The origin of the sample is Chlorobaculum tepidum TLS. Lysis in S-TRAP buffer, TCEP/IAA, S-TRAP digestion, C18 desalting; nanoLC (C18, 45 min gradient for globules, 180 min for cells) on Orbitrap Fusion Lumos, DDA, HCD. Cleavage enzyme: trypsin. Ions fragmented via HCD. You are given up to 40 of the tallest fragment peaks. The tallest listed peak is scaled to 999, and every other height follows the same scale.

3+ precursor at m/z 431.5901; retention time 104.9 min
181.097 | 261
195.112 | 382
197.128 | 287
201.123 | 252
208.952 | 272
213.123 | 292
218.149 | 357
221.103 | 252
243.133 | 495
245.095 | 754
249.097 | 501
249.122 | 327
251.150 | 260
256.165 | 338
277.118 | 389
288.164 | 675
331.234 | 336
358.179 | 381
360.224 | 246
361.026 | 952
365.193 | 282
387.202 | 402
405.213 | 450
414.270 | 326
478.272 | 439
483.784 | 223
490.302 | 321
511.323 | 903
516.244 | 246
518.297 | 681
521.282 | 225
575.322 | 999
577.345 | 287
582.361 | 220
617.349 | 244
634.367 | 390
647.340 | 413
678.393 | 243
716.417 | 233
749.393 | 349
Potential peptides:
- VVQHLVKVEEL: probable
Modifications: none
Molecular formula: C59H101N15O17
Error: -1.2 ppm
Bonds covered: 3 of 10
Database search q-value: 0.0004
Protein: Large ribosomal subunit protein uL30 (rpmD, Q8KAI9)
Location: 51-61
Species: Chlorobaculum tepidum
Order not shown by the fragments: V1-Q3, H4-L5, K7-L11
Assignments: y2-H2O (243.133), y8++ (483.784), b5 (577.345), y5 (617.349), y6 (716.417)